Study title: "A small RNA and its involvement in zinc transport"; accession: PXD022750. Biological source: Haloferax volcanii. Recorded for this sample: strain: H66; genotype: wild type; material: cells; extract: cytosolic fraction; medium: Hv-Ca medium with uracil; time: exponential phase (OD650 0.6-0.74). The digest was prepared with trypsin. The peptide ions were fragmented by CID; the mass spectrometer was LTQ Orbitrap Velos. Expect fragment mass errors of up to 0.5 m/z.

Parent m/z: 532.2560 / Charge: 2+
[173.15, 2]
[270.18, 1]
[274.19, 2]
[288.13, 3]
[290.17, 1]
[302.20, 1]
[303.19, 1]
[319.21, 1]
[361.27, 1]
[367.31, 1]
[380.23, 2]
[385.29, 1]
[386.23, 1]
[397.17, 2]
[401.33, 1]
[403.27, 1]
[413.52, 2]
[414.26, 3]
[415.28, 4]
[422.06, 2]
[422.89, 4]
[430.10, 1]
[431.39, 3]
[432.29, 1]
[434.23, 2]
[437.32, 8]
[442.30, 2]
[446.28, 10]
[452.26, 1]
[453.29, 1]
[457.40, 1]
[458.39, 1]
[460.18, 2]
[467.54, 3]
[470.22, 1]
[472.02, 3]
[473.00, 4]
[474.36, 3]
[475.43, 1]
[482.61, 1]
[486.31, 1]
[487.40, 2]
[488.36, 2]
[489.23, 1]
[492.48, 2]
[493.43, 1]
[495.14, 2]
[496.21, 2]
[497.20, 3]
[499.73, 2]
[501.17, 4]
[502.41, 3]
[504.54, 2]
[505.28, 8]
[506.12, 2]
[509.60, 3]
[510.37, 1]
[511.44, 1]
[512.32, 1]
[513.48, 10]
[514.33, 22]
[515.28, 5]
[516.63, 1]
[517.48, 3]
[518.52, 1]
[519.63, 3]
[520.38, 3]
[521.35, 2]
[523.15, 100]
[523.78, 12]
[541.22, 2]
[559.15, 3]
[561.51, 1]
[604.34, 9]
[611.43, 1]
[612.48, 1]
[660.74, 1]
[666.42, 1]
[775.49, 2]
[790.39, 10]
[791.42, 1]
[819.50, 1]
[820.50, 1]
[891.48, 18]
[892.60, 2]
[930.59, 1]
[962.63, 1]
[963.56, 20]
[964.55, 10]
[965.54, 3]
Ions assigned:
| m/z | ion |
|---|---|
| 173.15 | b2 |
| 434.23 | y4 |
| 442.30 | b4-H2O |
| 446.28 | y8++ |
| 460.18 | b4 |
| 487.40 | y5-H2O |
| 505.28 | y5 |
| 506.12 | y5 isotope |
| 523.15 | parent-H2O++ |
| 559.15 | b5 |
| 604.34 | y6 |
| 790.39 | y7 |
| 791.42 | y7 isotope |
| 891.48 | y8 |
| 892.60 | y8 isotope |
Top hit: TATWVADGDK
Probability: 99%
Mods: none | Share of listed intensity explained: 45% | Observed mass: 1062.497 Da | Order taken from the database: T1-A2, D7-K10